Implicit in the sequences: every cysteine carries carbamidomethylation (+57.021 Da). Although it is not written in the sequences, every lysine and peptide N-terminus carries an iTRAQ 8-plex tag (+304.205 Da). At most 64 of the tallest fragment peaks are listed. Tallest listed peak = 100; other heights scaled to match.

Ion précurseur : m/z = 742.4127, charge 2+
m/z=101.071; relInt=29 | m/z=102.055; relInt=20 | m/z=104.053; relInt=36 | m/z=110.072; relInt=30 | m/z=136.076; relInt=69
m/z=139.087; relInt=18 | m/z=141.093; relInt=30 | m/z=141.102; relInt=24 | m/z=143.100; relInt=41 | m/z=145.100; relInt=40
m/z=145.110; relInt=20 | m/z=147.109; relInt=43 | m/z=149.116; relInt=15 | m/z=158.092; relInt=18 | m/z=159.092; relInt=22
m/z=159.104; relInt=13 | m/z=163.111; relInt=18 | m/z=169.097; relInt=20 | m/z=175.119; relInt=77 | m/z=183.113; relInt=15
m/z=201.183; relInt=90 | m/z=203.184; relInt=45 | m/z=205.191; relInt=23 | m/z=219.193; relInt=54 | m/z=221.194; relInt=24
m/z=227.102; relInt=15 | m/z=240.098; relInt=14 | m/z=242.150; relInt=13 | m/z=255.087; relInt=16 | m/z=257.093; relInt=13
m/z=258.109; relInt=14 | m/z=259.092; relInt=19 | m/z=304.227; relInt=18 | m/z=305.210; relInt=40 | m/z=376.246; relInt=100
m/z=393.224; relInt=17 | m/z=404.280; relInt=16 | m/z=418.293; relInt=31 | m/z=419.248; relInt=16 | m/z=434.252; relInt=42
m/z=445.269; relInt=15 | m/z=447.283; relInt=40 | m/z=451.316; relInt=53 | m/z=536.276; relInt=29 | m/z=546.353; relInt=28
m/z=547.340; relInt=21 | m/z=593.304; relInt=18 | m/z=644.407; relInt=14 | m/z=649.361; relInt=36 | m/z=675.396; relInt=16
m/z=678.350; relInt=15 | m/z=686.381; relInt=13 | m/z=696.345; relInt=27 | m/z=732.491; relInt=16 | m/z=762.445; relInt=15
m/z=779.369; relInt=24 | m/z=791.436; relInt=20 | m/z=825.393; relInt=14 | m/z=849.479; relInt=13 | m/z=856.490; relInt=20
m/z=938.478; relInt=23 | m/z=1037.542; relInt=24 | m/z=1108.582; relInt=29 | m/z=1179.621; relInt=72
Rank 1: AAVLEAMTAFR
Chance of being right: 99%
Formula: C59[13C]7H110N17[15N]O18S; Monoisotopic mass: 1482.8171 Da; Precursor error: -4.2 ppm; Share of listed intensity explained: 28%; Bond coverage: 7 of 10; Species: Homo sapiens
Marked peaks: {"175.119": "y1", "393.224": "y3", "696.345": "y6", "825.393": "y7", "938.478": "y8", "1037.542": "y9", "1108.582": "y10", "376.246": "b1", "447.283": "b2", "546.353": "b3", "158.092": "y1-17", "678.350": "y6-18", "102.055": "Imm-E", "104.053": "Imm-M", "305.210": "intact tag"}

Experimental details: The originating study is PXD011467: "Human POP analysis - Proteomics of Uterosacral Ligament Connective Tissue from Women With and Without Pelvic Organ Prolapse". Sample species: Homo sapiens. Conditions of this sample: material: uterosacral ligament connective tissue. The proteins were cleaved with trypsin. Tandem mass spectra were obtained on Q Exactive.